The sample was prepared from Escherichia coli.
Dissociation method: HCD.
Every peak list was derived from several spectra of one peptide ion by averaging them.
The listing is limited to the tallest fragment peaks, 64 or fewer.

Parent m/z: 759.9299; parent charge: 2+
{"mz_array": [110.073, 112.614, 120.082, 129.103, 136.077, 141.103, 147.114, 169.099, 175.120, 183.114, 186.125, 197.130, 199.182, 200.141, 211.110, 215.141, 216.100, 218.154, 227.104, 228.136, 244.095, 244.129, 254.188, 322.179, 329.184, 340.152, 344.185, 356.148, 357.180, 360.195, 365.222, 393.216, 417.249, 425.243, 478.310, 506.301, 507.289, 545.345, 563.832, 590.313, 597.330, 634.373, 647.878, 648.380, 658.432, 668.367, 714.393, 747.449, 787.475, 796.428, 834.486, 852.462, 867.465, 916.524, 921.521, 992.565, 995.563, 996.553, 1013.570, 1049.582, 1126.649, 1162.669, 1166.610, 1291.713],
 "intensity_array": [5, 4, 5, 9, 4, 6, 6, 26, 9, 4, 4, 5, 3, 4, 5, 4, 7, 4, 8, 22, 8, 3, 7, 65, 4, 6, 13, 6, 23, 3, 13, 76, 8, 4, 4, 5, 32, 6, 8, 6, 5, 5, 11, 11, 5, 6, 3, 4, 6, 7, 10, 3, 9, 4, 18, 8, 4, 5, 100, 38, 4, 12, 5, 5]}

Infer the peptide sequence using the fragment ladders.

The precursor ion at m/z 759.9299 carries charge 2+, so its neutral mass is 1517.845 Da.

Starting from water plus a proton (19.018), the y series reads from the C-terminus:
y1 147.114: +128.096 = K
y2 218.154: +71.040 = A
y4 417.249: +199.095 = a gap that may be A + Q (this step gives no order)
y5 545.345: +128.096 = K
y6 658.432: +113.087 = L/I
y7 787.475: +129.043 = E
y8 916.524: +129.049 = E
y9 1013.570: +97.046 = P
y10 1126.649: +113.079 = L/I
The last y ion falls 392.20 short of MH+, which corresponds to residues left unassigned

b series read N-terminus first; origin at a proton (1.007):
b 322.179: +321.172 = residues left unassigned
b 393.216: +71.037 = A
b 506.301: +113.085 = L/I

These steps get as far as [321.172 Da]ALPEELK[199.095 Da]AK, leaving the gaps open. Any L could be I.

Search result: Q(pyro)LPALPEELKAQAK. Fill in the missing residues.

321.172 = Q(pyro)LP (calculated 321.169)
199.095 = AQ (calculated 199.096)
Whole peptide: calculated 1517.845 Da, measured 1517.845.

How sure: 0.99
Fragment annotation: y1-H2O 129.103, internal PA-CO 141.103, y1 147.114, internal PA 169.099, a2 197.130, y2-H2O 200.141, y2 218.154, internal PE 227.104, b3 322.179, y3-NH3 329.184, internal PEE 356.148, a4 365.222, b4 393.216, y4 417.249, a5 478.310, b5 506.301, y9++ 507.289, y5 545.345, y10++ 563.832, internal PEELK 597.330, y12++ 647.878, y12++ isotope 648.380, y6 658.432, internal PEELKA 668.367, b7-H2O 714.393, y7 787.475, y8 916.524, y9-H2O 995.563, y9-NH3 996.553, y9 1013.570, y10 1126.649